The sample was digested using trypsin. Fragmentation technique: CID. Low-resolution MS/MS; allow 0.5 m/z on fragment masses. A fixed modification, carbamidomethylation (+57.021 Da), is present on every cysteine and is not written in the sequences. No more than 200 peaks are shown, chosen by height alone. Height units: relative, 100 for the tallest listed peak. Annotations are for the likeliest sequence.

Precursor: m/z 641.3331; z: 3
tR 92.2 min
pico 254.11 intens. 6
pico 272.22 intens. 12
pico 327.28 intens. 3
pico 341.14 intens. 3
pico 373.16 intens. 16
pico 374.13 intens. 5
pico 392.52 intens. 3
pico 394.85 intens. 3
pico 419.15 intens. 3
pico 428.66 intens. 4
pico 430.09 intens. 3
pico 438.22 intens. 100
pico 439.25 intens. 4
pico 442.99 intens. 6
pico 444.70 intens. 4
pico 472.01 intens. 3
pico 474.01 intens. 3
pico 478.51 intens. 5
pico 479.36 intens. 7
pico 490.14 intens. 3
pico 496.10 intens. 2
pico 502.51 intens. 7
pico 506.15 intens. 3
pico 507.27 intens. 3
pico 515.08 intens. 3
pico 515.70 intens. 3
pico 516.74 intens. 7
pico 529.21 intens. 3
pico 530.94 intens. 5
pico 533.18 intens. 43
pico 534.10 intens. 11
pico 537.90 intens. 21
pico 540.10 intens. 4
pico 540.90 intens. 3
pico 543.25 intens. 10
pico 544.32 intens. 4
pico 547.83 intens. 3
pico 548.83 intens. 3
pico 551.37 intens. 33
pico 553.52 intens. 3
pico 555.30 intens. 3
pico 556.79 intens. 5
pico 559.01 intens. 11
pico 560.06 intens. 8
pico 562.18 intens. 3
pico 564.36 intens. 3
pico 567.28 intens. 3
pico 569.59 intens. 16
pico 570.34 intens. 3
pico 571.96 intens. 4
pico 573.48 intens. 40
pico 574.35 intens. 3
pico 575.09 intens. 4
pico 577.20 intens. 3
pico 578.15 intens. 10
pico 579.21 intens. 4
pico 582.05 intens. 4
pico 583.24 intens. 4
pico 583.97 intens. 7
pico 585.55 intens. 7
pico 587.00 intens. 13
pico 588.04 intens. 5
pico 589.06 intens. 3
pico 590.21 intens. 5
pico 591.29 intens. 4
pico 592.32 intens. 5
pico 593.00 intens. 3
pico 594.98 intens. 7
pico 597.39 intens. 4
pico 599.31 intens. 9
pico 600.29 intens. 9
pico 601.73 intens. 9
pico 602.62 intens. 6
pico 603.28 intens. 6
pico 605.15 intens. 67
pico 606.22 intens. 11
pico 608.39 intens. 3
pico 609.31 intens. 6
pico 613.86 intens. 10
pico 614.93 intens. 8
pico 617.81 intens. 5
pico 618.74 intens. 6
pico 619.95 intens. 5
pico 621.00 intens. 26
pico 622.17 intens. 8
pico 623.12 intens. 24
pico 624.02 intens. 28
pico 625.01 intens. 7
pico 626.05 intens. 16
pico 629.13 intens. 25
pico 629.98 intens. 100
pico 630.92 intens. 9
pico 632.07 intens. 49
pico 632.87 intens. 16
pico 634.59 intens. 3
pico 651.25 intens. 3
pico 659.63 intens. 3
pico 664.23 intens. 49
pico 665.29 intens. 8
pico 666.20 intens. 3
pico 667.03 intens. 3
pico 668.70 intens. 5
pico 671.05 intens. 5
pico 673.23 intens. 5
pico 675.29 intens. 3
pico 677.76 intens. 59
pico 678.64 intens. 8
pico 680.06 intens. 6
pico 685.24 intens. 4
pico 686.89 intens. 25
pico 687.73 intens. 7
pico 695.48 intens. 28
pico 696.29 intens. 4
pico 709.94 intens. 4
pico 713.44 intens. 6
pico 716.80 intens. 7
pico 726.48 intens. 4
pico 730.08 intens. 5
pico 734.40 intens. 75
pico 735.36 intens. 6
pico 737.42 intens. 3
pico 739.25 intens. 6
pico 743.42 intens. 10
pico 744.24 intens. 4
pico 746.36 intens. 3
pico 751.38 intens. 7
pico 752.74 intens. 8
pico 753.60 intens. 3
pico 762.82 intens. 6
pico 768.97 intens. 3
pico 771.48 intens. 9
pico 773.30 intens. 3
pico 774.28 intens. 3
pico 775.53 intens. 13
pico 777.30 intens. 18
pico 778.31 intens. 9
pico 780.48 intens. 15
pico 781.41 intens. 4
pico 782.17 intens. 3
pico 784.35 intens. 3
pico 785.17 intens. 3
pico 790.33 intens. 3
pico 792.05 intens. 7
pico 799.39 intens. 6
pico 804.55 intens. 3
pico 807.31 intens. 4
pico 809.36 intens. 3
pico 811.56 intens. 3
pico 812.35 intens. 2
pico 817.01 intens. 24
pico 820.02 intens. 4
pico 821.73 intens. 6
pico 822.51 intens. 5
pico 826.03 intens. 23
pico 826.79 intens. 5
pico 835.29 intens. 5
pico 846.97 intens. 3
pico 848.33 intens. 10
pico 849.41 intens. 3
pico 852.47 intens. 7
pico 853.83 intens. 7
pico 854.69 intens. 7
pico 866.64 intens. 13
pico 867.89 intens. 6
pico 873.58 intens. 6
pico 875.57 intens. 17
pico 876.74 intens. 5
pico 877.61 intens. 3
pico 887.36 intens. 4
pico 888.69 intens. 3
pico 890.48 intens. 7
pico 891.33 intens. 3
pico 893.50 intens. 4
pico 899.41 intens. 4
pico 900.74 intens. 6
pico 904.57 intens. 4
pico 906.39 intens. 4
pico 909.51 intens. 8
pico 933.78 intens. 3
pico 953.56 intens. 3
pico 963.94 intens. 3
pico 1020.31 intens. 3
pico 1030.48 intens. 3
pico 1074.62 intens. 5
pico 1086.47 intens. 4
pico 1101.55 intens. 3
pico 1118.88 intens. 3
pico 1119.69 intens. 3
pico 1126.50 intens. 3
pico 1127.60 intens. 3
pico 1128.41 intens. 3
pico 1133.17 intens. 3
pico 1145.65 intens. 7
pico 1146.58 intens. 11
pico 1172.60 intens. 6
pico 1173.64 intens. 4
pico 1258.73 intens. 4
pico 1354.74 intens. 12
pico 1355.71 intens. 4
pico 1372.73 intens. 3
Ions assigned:
mz,ion
272.22,y2+ or b3+
373.16,y3+
374.13,y3+ isotope
419.15,b4+
490.14,b5+
533.18,y4+
534.10,y4+ isotope
537.90,b11++
573.48,y10++ or b12++
621.00,b13-H2O++
629.98,b13++
664.23,y5+
665.29,y5+ isotope
695.48,b14++
743.42,y14-H2O++
752.74,y14++
775.53,b15++
777.30,y6+ or b8+
817.01,b16-H2O++ or y15-H2O++
826.03,y15++ or b16++
848.33,y7+
849.41,y7+ isotope
875.57,y16++
890.48,b9+
891.33,b9+ isotope
1258.73,b13+
Call: ATVFATDAILAALMCTPR, near certain
Modifications: only the fixed ones | Chemical formula: C84H140N22O25S2 | Share of listed intensity explained: 28% | Residues the ladder does not order: A1-T2, V3-F4, T6-I9, L10-A11, A12-L13, T16-R18